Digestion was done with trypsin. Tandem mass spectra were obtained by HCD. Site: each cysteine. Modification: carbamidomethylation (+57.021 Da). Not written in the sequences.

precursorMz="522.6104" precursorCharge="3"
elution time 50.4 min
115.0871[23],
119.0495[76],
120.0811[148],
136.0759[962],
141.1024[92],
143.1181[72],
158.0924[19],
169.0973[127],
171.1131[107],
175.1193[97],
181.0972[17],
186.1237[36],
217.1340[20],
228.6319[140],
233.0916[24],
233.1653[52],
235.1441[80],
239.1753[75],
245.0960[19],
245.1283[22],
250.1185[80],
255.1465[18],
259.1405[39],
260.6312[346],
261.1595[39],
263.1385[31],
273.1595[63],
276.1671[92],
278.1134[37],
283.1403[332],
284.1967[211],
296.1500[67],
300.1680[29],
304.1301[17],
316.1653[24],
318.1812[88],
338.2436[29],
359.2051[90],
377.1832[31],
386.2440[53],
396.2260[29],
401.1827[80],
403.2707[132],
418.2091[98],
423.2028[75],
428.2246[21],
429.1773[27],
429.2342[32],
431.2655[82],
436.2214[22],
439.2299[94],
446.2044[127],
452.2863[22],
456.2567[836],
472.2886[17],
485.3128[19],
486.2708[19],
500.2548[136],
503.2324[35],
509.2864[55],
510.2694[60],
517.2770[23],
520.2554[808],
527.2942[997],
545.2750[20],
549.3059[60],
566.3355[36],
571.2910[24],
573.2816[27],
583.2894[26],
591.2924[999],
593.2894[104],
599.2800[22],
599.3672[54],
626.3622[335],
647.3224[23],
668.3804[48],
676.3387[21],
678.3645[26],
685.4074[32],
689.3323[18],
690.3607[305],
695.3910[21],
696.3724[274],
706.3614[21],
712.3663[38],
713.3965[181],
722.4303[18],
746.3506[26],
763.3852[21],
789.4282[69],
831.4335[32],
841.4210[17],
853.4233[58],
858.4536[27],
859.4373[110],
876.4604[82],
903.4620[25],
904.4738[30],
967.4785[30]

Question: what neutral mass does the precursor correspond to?
The neutral mass is 1564.809 Da, from (m/z − 1.00728) × 3.

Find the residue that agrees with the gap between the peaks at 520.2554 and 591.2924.
gap=71.0370; residue=alanine (A); residue mass=71.0371

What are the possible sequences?
LGLFPANYVAPM[Oxidation]TR
Estimated confidence: very strong

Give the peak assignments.
175.1193	y1 +R
276.1671	y2 +T
423.2028	y3 +M[Oxidation]
520.2554	y4 +P
260.6312	y4^2
591.2924	y5 +A
296.1500	y5^2
690.3607	y6 +V
853.4233	y7 +Y
171.1131	b2 +LG
284.1967	b3 +L
431.2655	b4 +F
713.3965	b7 +PAN
876.4604	b8 +Y
158.0924	y1-NH3
259.1405	y2-NH3
359.2051	y3-CH4SO
456.2567	y4-CH4SO
503.2324	y4-NH3
228.6319	y4-CH4SO^2
527.2942	y5-CH4SO
573.2816	y5-H2O
626.3622	y6-CH4SO
789.4282	y7-CH4SO
418.2091	y7-H2O^2
695.3910	b7-H2O
696.3724	b7-NH3
858.4536	b8-H2O
859.4373	b8-NH3
143.1181	a2
403.2707	a4
685.4074	a7
141.1024	int. PA-CO
169.0973	int. PA
217.1340	int. FP-CO
233.1653	int. LF-CO
235.1441	int. YV-CO
245.0960	int. PM[Oxidation]
245.1283	int. FP
250.1185	int. NY-CO
261.1595	int. LF
263.1385	int. YV
278.1134	int. NY
283.1403	int. PAN
316.1653	int. FPA
318.1812	int. GLF
377.1832	int. NYV
446.2044	int. PANY
545.2750	int. PANYV
120.0811	Imm-F
136.0759	Imm-Y

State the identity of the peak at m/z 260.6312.
m/z 260.6312 represents y4^2, namely the last 4 residues (PMTR), charge 2+.

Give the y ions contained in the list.
y1, y2, y3, y4, y5, y6 and y7.